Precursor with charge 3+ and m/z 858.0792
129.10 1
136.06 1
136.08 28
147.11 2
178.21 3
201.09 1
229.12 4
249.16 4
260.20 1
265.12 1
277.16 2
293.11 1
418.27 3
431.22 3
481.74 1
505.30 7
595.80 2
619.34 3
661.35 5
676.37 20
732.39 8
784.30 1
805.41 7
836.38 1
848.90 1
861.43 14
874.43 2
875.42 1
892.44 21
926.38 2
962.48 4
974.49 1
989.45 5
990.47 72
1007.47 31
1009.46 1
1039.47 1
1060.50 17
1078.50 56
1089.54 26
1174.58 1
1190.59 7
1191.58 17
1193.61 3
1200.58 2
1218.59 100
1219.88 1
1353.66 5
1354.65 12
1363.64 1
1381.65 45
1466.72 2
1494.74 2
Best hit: RPYMLAEEVEYIADSEGNSGTLK
Confidence in the match: secure, 99%
Other candidates: n/a
Modifications: none | Elemental formula: C111H174N28O40S | Theoretical neutral mass: 2571.2163 Da | Protein match: Pre-rRNA-processing protein TSR1 homolog (LOC113502382, A0A7E5WGA3) | Residues: 249-271 | Species: Trichoplusia ni | Observed mass: 2571.216 Da | Order taken from the database: R1-L5, G20-T21
Matched peaks:
129.10 1 y(1)-H2O
136.06 1 unknown
136.08 28 imm Y
147.11 2 y(1)
178.21 3 unknown
201.09 1 internal AE
229.12 4 internal EV
249.16 4 internal YI-CO
260.20 1 y(2)
265.12 1 internal EY-CO
277.16 2 internal YI
293.11 1 internal EY
418.27 3 y(4)
431.22 3 b(7)(2+)
481.74 1 unknown
505.30 7 y(5)
595.80 2 unknown
619.34 3 y(6)
661.35 5 b(5)
676.37 20 y(7)
732.39 8 b(6)
784.30 1 unknown
805.41 7 y(8)
836.38 1 unknown
848.90 1 unknown
861.43 14 b(7)
874.43 2 y(9)-H2O
875.42 1 y(9)-NH3
892.44 21 y(9)
926.38 2 unknown
962.48 4 a(8)
974.49 1 unknown
989.45 5 y(10)-H2O
990.47 72 b(8)
1007.47 31 y(10)
1009.46 1 unknown
1039.47 1 unknown
1060.50 17 y(11)-H2O
1078.50 56 y(11)
1089.54 26 b(9)
1174.58 1 unknown
1190.59 7 a(10)
1191.58 17 y(12)
1193.61 3 unknown
1200.58 2 b(10)-H2O
1218.59 100 b(10)
1219.88 1 unknown
1353.66 5 a(11)
1354.65 12 y(13)
1363.64 1 b(11)-H2O
1381.65 45 b(11)
1466.72 2 unknown
1494.74 2 b(12)

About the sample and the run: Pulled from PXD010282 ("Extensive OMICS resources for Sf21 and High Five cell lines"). Organisms in this study: Spodoptera frugiperda and Trichoplusia ni. Sample conditions: strain: High Five; material: cells; extract: tryptic peptides, high pH reversed-phase prefractionated; method: MaxQuant Andromeda peak list, HCD FTMS. Digestion was done with trypsin. Fragment m/z values are singly charged equivalents where a charge could be assigned, and as recorded otherwise.